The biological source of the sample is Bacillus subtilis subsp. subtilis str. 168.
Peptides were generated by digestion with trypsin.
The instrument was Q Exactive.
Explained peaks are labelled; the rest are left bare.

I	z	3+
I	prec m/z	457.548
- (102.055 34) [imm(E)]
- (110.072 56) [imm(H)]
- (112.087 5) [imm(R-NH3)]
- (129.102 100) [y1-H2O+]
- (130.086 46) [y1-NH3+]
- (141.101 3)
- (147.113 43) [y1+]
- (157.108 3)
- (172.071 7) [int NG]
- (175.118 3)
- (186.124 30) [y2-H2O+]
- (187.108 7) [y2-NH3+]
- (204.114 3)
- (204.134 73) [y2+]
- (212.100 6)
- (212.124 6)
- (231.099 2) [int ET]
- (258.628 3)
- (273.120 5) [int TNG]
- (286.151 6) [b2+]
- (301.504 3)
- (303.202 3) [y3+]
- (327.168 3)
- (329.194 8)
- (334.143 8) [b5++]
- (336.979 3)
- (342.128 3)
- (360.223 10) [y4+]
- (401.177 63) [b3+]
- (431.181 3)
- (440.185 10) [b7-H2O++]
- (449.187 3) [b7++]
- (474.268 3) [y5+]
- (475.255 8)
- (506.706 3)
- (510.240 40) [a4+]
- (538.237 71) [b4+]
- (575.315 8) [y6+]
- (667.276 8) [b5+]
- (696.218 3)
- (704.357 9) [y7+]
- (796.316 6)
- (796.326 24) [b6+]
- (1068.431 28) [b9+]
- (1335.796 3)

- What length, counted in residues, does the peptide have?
  12 residues in total.

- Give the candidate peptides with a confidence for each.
  REDHEETNGVGK
Match probability: 0.99